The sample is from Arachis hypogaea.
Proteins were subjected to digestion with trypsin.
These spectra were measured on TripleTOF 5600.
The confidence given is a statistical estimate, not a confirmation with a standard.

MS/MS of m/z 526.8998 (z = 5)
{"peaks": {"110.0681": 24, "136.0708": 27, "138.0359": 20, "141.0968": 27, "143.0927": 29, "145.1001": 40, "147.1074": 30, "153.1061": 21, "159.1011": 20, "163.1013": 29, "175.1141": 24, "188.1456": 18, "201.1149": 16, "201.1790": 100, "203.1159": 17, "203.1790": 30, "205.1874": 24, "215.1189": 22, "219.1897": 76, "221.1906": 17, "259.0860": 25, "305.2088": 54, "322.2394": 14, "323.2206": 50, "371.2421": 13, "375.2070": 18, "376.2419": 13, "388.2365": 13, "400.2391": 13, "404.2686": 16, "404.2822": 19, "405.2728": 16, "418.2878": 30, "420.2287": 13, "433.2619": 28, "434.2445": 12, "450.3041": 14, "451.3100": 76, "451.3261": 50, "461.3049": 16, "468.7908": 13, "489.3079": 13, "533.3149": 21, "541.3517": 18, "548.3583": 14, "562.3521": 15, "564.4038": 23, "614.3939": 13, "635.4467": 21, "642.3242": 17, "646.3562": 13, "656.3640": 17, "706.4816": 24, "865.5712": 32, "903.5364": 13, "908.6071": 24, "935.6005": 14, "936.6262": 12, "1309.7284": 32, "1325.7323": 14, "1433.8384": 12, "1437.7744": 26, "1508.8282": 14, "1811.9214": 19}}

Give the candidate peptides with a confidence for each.
(itraq8)-QK(itraq8)AEEDQASSEIAALK(itraq8) (confidence 99%)

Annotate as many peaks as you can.
451.3261	y(1)
564.4038	y(2)
635.4467	y(3)
706.4816	y(4)
865.5712	b(2)
936.6262	b(3)
1309.7284	b(6)
1437.7744	b(7)
1508.8282	b(8)
1811.9214	b(11)
646.3562	b(6)-H2O++
405.2728	a(1)
908.6071	a(3)